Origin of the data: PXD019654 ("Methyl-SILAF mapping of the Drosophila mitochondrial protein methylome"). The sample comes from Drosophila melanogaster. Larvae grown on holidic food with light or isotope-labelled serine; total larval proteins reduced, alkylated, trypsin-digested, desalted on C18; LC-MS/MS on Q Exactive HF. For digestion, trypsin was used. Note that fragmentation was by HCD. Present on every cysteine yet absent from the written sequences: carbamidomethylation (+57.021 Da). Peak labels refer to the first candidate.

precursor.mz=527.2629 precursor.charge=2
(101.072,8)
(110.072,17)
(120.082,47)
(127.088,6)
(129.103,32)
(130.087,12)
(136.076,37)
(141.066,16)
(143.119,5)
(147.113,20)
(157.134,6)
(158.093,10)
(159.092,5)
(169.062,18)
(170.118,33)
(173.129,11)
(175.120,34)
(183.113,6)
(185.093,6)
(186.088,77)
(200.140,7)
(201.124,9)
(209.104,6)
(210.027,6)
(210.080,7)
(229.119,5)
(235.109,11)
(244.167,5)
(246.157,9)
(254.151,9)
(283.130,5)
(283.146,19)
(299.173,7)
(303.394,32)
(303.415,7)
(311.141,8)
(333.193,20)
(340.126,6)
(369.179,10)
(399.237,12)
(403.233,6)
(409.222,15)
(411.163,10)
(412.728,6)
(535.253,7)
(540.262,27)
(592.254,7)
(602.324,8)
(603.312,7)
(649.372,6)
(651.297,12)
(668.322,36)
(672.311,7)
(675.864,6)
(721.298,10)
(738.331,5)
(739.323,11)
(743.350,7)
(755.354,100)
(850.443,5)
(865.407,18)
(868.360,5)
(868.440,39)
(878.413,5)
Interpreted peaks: 175.120 [y1 +R], 246.157 [y2 +A], 409.222 [y3 +Y], 540.262 [y4 +M], 668.322 [y5 +Q], 755.354 [y6 +S], 868.440 [y7 +L], 186.088 [b2 +AN], 299.173 [b3 +L], 651.297 [y5-NH3], 738.331 [y6-NH3], 169.062 [b2-NH3], 369.179 [b4-NH3], 158.093 [a2], 173.129 [internal LS-CO], 183.113 [internal LS-H2O], 201.124 [internal LS], 235.109 [internal YA], 101.072 [Q immonium], 136.076 [Y immonium]
ID: ANLSQMYAR (99%)
Modified residues: none
Formula: C44H72N14O14S
Intensity explained: 50%
Organism: Drosophila melanogaster
Observed mass: 1052.511 Da